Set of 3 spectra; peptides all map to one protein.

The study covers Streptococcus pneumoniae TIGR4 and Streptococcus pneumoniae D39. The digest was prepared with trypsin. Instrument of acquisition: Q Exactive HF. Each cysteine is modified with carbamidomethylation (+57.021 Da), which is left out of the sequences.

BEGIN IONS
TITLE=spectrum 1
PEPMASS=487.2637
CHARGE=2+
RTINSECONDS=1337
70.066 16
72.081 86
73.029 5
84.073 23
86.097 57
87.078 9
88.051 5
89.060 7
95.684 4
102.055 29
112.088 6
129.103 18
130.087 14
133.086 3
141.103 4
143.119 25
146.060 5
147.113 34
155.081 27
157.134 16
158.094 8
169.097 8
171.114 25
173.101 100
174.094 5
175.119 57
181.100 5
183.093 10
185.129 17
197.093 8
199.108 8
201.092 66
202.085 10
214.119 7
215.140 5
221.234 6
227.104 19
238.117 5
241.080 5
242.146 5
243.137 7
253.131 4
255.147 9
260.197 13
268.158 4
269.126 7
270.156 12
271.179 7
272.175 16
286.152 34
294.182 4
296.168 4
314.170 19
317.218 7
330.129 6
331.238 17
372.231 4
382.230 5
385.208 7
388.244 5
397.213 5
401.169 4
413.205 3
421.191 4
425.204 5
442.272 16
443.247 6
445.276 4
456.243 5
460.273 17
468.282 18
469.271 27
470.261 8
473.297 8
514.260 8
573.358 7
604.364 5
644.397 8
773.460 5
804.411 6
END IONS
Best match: AEEAIEALK
P(correct): 99%
Next best: none in contention
Annotation: imm(L/I) (86.10), imm(E) (102.06), y1-H2O+ (129.10), y1-NH3+ (130.09), y1+ (147.11), y2+ (260.20), b3+ (330.13), y3+ (331.24), b4+ (401.17), y4-H2O+ (442.27), y4-NH3+ (443.25), y4+ (460.27), b5+ (514.26), y5+ (573.36), y6+ (644.40)

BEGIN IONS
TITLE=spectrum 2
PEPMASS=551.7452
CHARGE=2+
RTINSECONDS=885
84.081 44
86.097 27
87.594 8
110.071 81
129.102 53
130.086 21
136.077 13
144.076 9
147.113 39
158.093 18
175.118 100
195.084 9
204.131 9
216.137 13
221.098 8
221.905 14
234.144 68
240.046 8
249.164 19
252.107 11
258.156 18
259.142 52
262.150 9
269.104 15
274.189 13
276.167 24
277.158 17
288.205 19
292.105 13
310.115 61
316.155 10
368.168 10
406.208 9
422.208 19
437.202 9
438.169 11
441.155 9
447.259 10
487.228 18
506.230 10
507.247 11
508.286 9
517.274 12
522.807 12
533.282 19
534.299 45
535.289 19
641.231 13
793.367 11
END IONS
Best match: DGHMAEIDSK
P(correct): 99%
Next best: none in contention
Annotation: imm(K-NH3) (84.08), imm(L/I) (86.10), imm(H) (110.07), y1-H2O+ (129.10), y1-NH3+ (130.09), y1+ (147.11), y2-H2O+ (216.14), y2+ (234.14), b3-H2O+ (292.11), b3+ (310.12), b4+ (441.16), b6+ (641.23), y7+ (793.37)

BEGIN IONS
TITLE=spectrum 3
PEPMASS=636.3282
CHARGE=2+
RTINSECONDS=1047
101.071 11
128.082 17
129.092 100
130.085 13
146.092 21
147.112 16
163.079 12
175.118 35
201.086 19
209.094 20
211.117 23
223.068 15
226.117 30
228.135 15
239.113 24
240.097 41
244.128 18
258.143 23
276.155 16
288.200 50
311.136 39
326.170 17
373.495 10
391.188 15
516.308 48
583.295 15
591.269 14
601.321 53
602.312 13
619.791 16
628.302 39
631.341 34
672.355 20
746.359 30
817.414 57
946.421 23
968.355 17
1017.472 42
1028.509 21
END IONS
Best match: DKAGDIAPIDEK
P(correct): 99%
Next best: none in contention
Annotation: y1-NH3+ (130.09), y1+ (147.11), b2-H2O+ (226.12), b2+ (244.13), y2-H2O+ (258.14), y2+ (276.16), internal PID (326.17), y3+ (391.19), y5+ (601.32), y6+ (672.36), y10+ (1028.51)

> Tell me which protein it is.
P-type Ca(2+) transporter (SPD_1383, A0A0H2ZP05, Streptococcus pneumoniae).

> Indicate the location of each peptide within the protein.
AEEAIEALK (110-118), DGHMAEIDSK (130-139), DKAGDIAPIDEK (462-473).

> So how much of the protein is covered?
Sequence coverage is 3% (31 of 898 residues).